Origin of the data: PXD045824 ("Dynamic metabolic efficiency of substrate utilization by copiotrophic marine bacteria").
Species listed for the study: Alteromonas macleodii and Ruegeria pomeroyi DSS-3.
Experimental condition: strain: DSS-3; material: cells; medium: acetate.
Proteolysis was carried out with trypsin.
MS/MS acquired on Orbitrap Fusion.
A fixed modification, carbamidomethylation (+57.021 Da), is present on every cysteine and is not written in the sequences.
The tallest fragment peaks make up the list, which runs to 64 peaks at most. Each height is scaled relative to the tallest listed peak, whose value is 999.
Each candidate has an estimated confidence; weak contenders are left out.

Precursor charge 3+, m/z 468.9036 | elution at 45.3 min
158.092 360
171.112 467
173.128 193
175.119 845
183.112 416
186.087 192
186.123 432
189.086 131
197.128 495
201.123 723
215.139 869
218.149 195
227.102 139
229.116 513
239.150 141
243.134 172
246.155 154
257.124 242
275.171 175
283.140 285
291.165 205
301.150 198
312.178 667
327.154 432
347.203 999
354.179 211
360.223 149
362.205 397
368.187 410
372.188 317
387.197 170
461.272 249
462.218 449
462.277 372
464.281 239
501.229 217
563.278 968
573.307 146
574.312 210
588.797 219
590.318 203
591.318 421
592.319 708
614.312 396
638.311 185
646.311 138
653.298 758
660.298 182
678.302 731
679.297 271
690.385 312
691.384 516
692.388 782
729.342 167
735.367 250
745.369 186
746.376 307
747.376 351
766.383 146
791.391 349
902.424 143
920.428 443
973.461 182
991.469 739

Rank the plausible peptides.
* LDGKAEIDTDTAR, 99%

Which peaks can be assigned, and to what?
y1-NH3+ (158.092) | y1+ (175.119) | a2+ (201.123) | b2+ (229.116) | y2+ (246.155) | internal DGK (301.150) | y3+ (347.203) | internal DGKA (372.188) | y7-H2O++ (387.197) | y5+ (563.278) | y11++ (588.797) | b6+ (614.312) | y12++ (646.311) | y6-H2O+ (660.298) | y6+ (678.302) | y7+ (791.391) | y8-H2O+ (902.424) | y8+ (920.428) | y9-H2O+ (973.461) | y9+ (991.469)

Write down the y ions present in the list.
y1, y2, y3, y5, y6, y7, y8, y9, y11 and y12.

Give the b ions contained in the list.
b2 and b6.